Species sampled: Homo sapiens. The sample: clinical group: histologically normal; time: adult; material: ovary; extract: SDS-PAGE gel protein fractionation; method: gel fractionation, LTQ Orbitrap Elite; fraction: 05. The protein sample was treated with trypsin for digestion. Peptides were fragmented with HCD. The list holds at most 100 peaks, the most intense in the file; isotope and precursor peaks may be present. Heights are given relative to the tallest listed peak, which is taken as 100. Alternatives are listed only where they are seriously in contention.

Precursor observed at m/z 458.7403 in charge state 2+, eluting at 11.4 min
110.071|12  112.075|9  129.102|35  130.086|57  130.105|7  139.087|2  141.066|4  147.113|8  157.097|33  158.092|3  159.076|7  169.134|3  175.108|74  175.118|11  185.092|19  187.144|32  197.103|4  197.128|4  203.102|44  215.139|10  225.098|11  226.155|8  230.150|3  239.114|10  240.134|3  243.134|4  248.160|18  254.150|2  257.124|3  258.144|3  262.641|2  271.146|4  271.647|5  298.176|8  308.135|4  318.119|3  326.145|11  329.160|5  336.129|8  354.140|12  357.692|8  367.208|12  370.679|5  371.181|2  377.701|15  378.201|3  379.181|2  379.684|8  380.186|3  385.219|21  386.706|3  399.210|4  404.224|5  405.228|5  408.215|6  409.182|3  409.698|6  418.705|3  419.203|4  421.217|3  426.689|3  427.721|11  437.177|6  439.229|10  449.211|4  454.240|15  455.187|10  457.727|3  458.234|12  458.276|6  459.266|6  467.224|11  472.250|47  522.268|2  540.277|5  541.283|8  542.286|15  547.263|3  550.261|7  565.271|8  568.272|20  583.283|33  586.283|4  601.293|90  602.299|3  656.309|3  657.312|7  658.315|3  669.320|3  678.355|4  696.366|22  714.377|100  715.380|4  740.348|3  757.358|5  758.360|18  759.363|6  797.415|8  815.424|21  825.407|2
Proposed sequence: TTIESHTK
How sure: 0.99
Other possibilities: none
Modifications: none | Theoretical neutral mass: 915.4662 Da | Error: -0.1 ppm | Bond coverage: 7 of 7 | From protein: Nuclear pore complex protein Nup214 (NUP214, P35658) | Measured neutral mass: 915.466 Da | Stretches of unproven order: none
Annotation: 147.113 -> y(1) +K | 248.160 -> y(2) +T | 385.219 -> y(3) +H | 472.250 -> y(4) +S | 601.293 -> y(5) +E | 714.377 -> y(6) +I | 357.692 -> y(6)^2 | 815.424 -> y(7) +T | 408.215 -> y(7)^2 | 203.102 -> b(2) +TT | 669.320 -> b(6) | 129.102 -> y(1)-H2O | 130.086 -> y(1)-NH3 | 230.150 -> y(2)-H2O | 367.208 -> y(3)-H2O | 454.240 -> y(4)-H2O | 583.283 -> y(5)-H2O | 696.366 -> y(6)-H2O | 797.415 -> y(7)-H2O | 399.210 -> y(7)-H2O^2 | 185.092 -> b(2)-H2O | 298.176 -> b(3)-H2O | 175.108 -> a(2) | 187.144 -> int TI-CO | 197.103 -> int SH-CO | 197.128 -> int TI-H2O | 215.139 -> int TI | 225.098 -> int SH | 239.114 -> int HT | 243.134 -> int IE | 308.135 -> int SHT-H2O | 326.145 -> int SHT | 336.129 -> int ESH-H2O | 354.140 -> int ESH | 455.187 -> int ESHT | 467.224 -> int IESH | 110.071 -> imm. H | 130.105 -> y(1)-H2O iso1 | 602.299 -> y(5) iso1 | 715.380 -> y(6) iso1